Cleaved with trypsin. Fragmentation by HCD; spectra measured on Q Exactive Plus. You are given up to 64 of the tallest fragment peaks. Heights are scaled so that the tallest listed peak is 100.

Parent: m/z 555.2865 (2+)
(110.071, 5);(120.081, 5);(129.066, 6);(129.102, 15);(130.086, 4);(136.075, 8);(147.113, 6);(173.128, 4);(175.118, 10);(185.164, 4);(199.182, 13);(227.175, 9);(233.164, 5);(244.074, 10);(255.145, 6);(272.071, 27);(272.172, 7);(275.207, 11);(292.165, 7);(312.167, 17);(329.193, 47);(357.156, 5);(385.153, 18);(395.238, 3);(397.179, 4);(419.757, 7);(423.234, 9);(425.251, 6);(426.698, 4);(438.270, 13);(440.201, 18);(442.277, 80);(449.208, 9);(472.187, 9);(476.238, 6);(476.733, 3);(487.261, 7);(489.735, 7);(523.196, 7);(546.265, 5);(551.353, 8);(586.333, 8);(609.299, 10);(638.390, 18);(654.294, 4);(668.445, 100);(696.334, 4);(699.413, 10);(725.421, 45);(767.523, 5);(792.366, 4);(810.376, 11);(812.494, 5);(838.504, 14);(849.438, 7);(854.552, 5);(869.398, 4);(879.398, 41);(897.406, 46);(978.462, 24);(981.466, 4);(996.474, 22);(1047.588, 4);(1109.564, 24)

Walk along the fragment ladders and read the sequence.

With m/z 555.2865 and charge 2+, the precursor has a neutral mass of 1108.558 Da.

For the y series, read from the C-terminus and start from water plus a proton (19.018):
y1 147.113: +128.095 = K
y2 275.207: +128.094 = K
y3 438.270: +163.063 = Y
y4 551.353: +113.083 = L/I
y5 638.390: +87.037 = S
y6 725.421: +87.031 = S
y7 838.504: +113.083 = L/I
From the last y ion to the whole peptide (MH+): 271.06 = a gap that this step does not resolve

The b series is read from the N-terminus and starts from a proton (1.007):
b ion 272.071: +271.064 = a gap that this step does not resolve
b ion 385.153: +113.082 = L/I
b ion 472.187: +87.034 = S

What the steps support is [271.064]LSSLYKK; they leave the rest open. Leu and Ile weigh the same, so both are written L.

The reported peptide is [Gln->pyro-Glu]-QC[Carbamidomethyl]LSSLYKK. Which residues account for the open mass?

271.064 = [Gln->pyro-Glu]-QC[Carbamidomethyl] (calculated 271.063)
Total: 1108.559 Da calculated, 1108.558 Da from the precursor.

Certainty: 0.99
Fragment ions:
* 725.421 = y6+
* 272.071 = b2+
* 1109.564 = precursor+
* 638.390 = y5+
* 385.153 = b3+
* 129.102 = y1-H2O+
* 838.504 = y7+
* 438.270 = y3+
* 275.207 = y2+
* 244.074 = a2+
* 472.187 = b4+
* 551.353 = y4+
* 136.075 = imm. Y
* 419.757 = y7++
* 147.113 = y1+
* 357.156 = a3+
* 654.294 = b6-H2O+
* 130.086 = y1-NH3+